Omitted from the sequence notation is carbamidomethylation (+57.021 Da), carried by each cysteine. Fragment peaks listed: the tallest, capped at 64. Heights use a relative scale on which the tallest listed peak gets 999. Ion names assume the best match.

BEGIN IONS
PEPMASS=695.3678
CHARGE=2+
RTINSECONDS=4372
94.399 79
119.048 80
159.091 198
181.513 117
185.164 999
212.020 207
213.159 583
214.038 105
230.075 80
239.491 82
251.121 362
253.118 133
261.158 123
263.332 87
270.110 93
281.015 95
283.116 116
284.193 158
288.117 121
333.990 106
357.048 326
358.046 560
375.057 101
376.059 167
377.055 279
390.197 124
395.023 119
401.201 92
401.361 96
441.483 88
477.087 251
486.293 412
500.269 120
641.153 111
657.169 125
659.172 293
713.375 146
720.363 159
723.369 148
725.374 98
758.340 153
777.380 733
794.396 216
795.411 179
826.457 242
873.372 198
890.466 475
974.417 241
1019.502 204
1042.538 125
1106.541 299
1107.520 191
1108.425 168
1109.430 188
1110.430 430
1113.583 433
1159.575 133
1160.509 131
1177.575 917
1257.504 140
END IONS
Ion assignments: y4 486.293 | y6 720.363 | y7 777.380 | y8 890.466 | y9 1019.502 | y10 1106.541 | y11 1177.575 | b2 213.159 | b3 284.193 | b5 500.269 | y10-CH4SO 1042.538 | y11-CH4SO 1113.583 | y11-H2O 1159.575 | a2 185.164 | int(ASE-H2O) 270.110 | int(ASE) 288.117 | int(IASE) 401.201
Candidate: VIASELGSM[Oxidation]PELK [0.99]
PTMs: oxidation on M9
Calculated monoisotopic mass: 1388.7221 Da
Precursor error: -0.8 ppm
Explained intensity: 45%
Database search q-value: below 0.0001
Protein match: Leucine--tRNA ligase, cytoplasmic (LARS1, Q9P2J5)
Precursor neutral mass: 1388.721 Da
Residues the ladder does not order: V1-I2, S8-M9, P10-K13

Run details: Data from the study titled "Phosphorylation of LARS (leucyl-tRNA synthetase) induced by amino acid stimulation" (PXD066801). The analysed material came from Homo sapiens. Sample conditions: strain: HEK293T; material: cells; genotype: overexpression of FLAG-tagged LARS; extract: anti-FLAG affinity purification, in-gel digest of LARS band. For digestion, trypsin was used. Data were collected on Orbitrap Eclipse.